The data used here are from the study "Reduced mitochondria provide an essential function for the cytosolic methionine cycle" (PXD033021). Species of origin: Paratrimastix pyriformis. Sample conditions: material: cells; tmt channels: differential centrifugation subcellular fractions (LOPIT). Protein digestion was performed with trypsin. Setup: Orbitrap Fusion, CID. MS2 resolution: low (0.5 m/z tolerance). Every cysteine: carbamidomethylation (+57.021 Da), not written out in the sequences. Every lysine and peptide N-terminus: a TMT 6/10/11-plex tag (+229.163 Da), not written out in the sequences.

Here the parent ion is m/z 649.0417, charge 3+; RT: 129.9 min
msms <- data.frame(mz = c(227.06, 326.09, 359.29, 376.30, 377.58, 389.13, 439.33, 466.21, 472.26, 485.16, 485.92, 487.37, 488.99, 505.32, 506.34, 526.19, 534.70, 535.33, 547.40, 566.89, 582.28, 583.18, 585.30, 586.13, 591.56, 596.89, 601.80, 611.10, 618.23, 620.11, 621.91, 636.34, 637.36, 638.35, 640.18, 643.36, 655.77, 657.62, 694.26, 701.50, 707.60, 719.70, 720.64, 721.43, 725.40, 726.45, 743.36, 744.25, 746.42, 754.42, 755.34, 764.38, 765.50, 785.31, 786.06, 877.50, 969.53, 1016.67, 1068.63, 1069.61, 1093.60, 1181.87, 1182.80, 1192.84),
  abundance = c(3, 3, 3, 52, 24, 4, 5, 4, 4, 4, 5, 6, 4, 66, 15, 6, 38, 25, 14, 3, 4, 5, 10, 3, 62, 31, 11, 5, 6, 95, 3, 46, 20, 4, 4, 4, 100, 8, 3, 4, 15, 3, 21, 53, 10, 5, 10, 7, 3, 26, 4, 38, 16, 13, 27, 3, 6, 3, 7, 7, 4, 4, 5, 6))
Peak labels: y(1) +K = 376.30 | y(2) +E = 505.32 | y(3) +M = 636.34 | y(5) +GA = 764.38 | y(6) +L = 877.50 | y(6)++ = 439.33 | y(7)++ +V = 488.99 | y(9)++ +PE = 601.80 | b(2) +EL = 472.26 | b(3) +L = 585.30 | b(5) +AS = 743.36 | b(7) +PE = 969.53 | b(8) +V = 1068.63 | b(8)++ = 534.70 | b(9)++ +L = 591.56 | b(10)++ +G = 620.11 | b(11)++ +A = 655.77 | b(12)++ +M = 720.64 | y(2)-H2O = 487.37 | y(3)-H2O = 618.23 | y(5)-H2O = 746.42 | b(5)-H2O = 725.40 | b(9)-H2O++ = 582.28 | y(2) M+1 = 506.34 | b(3) M+1 = 586.13 | y(3) M+1 = 637.36 | b(5)-H2O M+1 = 726.45 | y(5) M+1 = 765.50
Top hit: ELLASPEVLGAMEK - confident
PTMs: only the fixed ones
Formula: C81[13C]8H151N17[15N]2O26S
Monoisotopic mass: 1944.1007 Da
Mass error: +1.3 ppm
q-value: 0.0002
From protein: Uncharacterized protein (PAPYR_1802, A0ABQ8US66)
Neutral mass: 1944.103 Da